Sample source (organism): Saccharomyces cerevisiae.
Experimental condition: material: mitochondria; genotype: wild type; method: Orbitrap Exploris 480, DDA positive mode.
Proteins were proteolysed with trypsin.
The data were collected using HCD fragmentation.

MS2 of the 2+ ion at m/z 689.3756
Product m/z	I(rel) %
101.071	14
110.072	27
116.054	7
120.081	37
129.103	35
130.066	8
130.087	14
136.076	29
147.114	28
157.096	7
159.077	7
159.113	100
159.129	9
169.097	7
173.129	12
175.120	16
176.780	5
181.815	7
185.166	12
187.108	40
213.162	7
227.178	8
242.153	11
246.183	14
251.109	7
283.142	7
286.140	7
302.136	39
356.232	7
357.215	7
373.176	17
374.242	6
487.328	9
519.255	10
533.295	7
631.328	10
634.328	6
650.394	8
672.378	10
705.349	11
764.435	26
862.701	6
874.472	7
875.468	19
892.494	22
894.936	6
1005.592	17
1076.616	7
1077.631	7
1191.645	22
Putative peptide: SVDALQNYLQVK
Probability correct: 0.99
Could also be: none in contention
Formula: C61H100N16O20
Theoretical neutral mass: 1376.7300 Da
Mass error: +4.8 ppm
Intensity explained: 64%
Bonds covered: 10 of 11
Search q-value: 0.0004
Precursor neutral mass: 1376.737 Da
Order not shown by the fragments: S1-V2
Ion assignments:
mz,ion
159.113,a_2
187.108,b_2
302.136,b_3
129.103,y_1-H2O
136.076,immonium Y
147.114,y_1
764.435,y_6
892.494,y_7
1191.645,y_10
875.468,y_7-NH3
373.176,b_4
101.071,immonium Q
130.087,y_1-NH3
246.183,y_2
242.153,int. LQ
487.328,y_4
650.394,y_5
356.232,y_3-H2O
357.215,y_3-NH3
169.097,b_2-H2O
1076.616,y_9
286.140,int. VDA
374.242,y_3